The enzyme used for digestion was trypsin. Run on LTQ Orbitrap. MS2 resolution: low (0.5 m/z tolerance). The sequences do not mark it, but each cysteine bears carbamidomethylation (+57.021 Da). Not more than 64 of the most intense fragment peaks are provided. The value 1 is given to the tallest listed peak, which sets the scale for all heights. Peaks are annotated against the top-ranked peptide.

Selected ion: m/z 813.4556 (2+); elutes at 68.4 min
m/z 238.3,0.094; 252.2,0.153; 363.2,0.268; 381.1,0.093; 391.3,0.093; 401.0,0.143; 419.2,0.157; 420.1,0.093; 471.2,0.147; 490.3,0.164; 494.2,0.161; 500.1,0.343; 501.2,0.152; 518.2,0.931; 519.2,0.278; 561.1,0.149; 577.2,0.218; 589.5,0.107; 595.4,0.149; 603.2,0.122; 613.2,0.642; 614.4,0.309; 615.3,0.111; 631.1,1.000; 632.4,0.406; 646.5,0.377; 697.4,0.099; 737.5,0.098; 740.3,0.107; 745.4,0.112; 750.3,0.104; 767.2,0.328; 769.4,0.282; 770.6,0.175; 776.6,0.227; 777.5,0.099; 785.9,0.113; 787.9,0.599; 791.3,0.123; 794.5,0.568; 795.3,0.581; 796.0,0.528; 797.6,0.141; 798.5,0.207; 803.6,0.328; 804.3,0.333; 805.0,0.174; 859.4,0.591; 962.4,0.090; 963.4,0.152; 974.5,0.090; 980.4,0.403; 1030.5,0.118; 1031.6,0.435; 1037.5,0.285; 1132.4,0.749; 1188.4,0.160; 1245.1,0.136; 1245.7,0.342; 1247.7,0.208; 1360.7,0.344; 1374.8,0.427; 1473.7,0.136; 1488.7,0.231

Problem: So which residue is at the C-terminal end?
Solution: It is lysine (K).

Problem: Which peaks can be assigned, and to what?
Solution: 589.5 (y5), 646.5 (y6 +G), 859.4 (y8 +NV), 974.5 (y9 +D), 1031.6 (y10 +G), 1245.7 (y12 +LT), 1374.8 (y13 +E), 1488.7 (y14 +N), 252.2 (b2 +HN), 381.1 (b3 +E), 494.2 (b4 +L), 767.2 (b7 +TGD), 980.4 (b9 +NV), 1037.5 (b10 +G), 1247.7 (b12 +PL), 1360.7 (b13 +I), 1473.7 (b14 +L), 737.5 (b14 2+), 363.2 (b3-H2O), 577.2 (b5-H2O), 750.3 (b7-NH3), 962.4 (b9-H2O), 963.4 (b9-NH3), 745.4 (y7 or y14 2+), 804.3 (prec-H2O 2+)

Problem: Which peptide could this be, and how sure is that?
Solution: {"HNELTGDNVGPLILK[+6.0201]": 0.99}